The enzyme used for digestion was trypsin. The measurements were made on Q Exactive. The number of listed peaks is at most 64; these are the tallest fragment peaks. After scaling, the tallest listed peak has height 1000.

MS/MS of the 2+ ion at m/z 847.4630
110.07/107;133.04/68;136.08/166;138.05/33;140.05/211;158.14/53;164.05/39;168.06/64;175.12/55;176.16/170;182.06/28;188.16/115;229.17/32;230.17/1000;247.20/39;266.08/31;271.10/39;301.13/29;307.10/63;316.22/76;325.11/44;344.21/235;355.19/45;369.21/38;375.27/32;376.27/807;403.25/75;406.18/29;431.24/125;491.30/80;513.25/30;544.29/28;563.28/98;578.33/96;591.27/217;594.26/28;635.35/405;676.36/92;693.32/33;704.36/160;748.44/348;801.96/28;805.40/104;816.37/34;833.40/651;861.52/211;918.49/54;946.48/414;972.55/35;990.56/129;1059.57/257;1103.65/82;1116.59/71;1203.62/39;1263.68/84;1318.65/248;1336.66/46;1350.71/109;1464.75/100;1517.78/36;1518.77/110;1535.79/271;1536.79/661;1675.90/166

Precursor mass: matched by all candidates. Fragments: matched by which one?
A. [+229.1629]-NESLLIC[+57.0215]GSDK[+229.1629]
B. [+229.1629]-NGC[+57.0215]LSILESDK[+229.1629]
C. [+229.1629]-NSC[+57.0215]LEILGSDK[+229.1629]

Answer C: [+229.1629]-NSC[+57.0215]LEILGSDK[+229.1629]. Matched b and y fragment ions: 10 for A, 8 for B and 20 for C.

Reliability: 99%
Peak identities: 133.04 imm. C(cam) | 230.17 tag ion | 316.22 a1 | 344.21 b1 | 376.27 y1 | 403.25 a2 | 431.24 b2 | 491.30 y2 | 563.28 a3 | 578.33 y3 | 591.27 b3 | 635.35 y4 | 676.36 a4 | 704.36 b4 | 748.44 y5 | 805.40 a5 | 816.37 b5-NH3 | 833.40 b5 | 861.52 y6 | 918.49 a6 | 946.48 b6 | 972.55 y7-H2O | 990.56 y7 | 1059.57 b7 | 1103.65 y8 | 1116.59 b8 | 1203.62 b9 | 1263.68 y9 | 1318.65 b10 | 1350.71 y10